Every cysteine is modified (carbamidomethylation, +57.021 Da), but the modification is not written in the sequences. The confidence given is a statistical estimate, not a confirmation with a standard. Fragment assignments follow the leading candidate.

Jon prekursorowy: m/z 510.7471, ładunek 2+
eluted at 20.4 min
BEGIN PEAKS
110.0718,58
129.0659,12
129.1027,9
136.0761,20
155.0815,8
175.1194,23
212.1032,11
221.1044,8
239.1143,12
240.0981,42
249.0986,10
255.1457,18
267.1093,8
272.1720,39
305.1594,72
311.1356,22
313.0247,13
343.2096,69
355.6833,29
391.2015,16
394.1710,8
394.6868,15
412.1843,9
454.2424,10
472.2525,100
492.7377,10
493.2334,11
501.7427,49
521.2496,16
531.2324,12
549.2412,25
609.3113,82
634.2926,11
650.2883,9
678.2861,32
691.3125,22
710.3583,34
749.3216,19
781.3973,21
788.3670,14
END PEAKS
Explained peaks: y1 +R = 175.1194; y2 +P = 272.1720; y3 +A = 343.2096; y4 +E = 472.2525; y5 +H = 609.3113; y5^2 = 305.1594; y6 +T = 710.3583; y6^2 = 355.6833; y7 +A = 781.3973; y7^2 = 391.2015; b2 +[Gln->pyro-Glu]-QQ = 240.0981; b3 +A = 311.1356; b4 +T = 412.1843; b5 +H = 549.2412; b6 +E = 678.2861; b7 +A = 749.3216; y2-NH3 = 255.1457; y4-H2O = 454.2424; b4-H2O = 394.1710; b5-H2O = 531.2324; a2 = 212.1032; a5 = 521.2496; a6 = 650.2883; parent-H2O^2 = 501.7427; internal-TH-H2O = 221.1044; internal-TH = 239.1143; internal-HE-H2O = 249.0986; internal-HE = 267.1093; imm. H = 110.0718
Best match: [Gln->pyro-Glu]-QQATHEAPR (prob. 0.99)
Modified residues: cyclisation to pyroglutamate on the N-terminus; Elemental formula: C42H65N15O15; Theoretical neutral mass: 1019.4785 Da; Source protein: Transmembrane protein 184A (TMEM184A, Q6ZMB5); Residues: 376-384; Species: Homo sapiens; Stretches of unproven order: Q1-Q2

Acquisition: Sampled organism(s): Homo sapiens. Fragmentation type: HCD.